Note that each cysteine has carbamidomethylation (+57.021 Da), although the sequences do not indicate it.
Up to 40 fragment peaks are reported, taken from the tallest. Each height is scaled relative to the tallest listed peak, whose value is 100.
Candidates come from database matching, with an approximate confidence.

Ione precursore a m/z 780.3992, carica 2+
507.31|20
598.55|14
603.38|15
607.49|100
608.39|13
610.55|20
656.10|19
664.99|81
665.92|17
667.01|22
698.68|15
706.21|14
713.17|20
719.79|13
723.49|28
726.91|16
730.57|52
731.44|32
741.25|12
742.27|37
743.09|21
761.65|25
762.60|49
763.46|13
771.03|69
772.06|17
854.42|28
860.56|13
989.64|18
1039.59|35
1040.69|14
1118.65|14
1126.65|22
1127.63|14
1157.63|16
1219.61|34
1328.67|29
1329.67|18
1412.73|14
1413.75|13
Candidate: AGVITEEEKAEQQK [secure, 99%]
Calculated monoisotopic mass: 1558.7839 Da | Mass error: -0.0 ppm | Intensity explained: 21% | Cleavages seen: 7 of 13 | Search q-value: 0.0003 | Observed mass: 1558.784 Da | Residues whose order the peaks leave open: A1-V3, E8-K9, A10-E11, Q12-K14
Assignments: 603.38 is y5, 610.55 is y10++, 667.01 is y11++, 771.03 is prec-H2O++, 860.56 is y7, 989.64 is y8, 1118.65 is y9, 1157.63 is b11, 1219.61 is y10

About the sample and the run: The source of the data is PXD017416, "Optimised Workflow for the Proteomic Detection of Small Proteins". Derived from Bacillus subtilis subsp. subtilis str. 168. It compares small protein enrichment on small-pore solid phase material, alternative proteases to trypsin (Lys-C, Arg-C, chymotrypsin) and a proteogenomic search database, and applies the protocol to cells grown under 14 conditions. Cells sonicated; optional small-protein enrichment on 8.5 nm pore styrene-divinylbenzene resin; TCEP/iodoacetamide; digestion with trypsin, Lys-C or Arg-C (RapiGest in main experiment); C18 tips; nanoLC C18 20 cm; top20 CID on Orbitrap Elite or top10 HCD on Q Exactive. Conditions of this sample: strain: 168 trp+; material: cells (intracellular proteins); extract: Arg-C digest; method: LTQ Orbitrap Elite, CID. The digesting enzyme was trypsin. The data were collected using CID fragmentation. Low-resolution MS/MS; allow 0.5 m/z on fragment masses.